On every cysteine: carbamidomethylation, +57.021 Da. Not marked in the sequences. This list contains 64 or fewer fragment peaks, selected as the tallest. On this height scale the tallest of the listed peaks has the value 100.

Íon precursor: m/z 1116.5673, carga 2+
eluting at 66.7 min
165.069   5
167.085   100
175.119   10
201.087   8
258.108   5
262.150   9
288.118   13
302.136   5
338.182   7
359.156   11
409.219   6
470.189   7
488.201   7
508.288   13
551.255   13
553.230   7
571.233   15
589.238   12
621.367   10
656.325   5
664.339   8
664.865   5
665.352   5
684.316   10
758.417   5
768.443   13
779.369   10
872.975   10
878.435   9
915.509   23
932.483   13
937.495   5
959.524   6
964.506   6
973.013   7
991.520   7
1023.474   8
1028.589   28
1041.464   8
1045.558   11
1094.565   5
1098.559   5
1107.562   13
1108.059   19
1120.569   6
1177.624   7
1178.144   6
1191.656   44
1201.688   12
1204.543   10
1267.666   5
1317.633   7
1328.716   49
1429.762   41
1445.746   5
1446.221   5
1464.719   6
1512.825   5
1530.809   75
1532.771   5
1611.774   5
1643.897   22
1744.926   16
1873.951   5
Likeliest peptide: TGEAETITTHYLFFLGLYR (0.99)
PTMs: none
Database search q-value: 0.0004
Order not shown by the fragments: T1-E3, G16-L17
Fragment assignments:
165.069   5 <?>
167.085   100 <?>
175.119   10 <y1+>
201.087   8 <internal EA>
258.108   5 <internal GEA>
262.150   9 <?>
288.118   13 <b3+>
302.136   5 <internal AET>
338.182   7 <y2+>
359.156   11 <b4+>
409.219   6 <?>
470.189   7 <b5-H2O+>
488.201   7 <b5+>
508.288   13 <y4+>
551.255   13 <?>
553.230   7 <?>
571.233   15 <b6-H2O+>
589.238   12 <b6+>
621.367   10 <y5+>
656.325   5 <?>
664.339   8 <?>
664.865   5 <y10++>
665.352   5 <?>
684.316   10 <b7-H2O+>
758.417   5 <?>
768.443   13 <y6+>
779.369   10 <?>
872.975   10 <y14++>
878.435   9 <?>
915.509   23 <y7+>
932.483   13 <?>
937.495   5 <y15++>
959.524   6 <?>
964.506   6 <y16-NH3++>
973.013   7 <y16++>
991.520   7 <?>
1023.474   8 <b10-H2O+>
1028.589   28 <y8+>
1041.464   8 <?>
1045.558   11 <?>
1094.565   5 <?>
1098.559   5 <?>
1107.562   13 <prec-H2O++>
1108.059   19 <prec-NH3++>
1120.569   6 <?>
1177.624   7 <?>
1178.144   6 <?>
1191.656   44 <y9+>
1201.688   12 <?>
1204.543   10 <b11+>
1267.666   5 <?>
1317.633   7 <b12+>
1328.716   49 <y10+>
1429.762   41 <y11+>
1445.746   5 <?>
1446.221   5 <?>
1464.719   6 <b13+>
1512.825   5 <?>
1530.809   75 <y12+>
1532.771   5 <?>
1611.774   5 <b14+>
1643.897   22 <y13+>
1744.926   16 <y14+>
1873.951   5 <?>

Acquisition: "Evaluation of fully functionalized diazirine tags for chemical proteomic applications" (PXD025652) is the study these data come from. Sample: Homo sapiens. Digest: trypsin. Instrument: Orbitrap Fusion Lumos; fragmentation: HCD.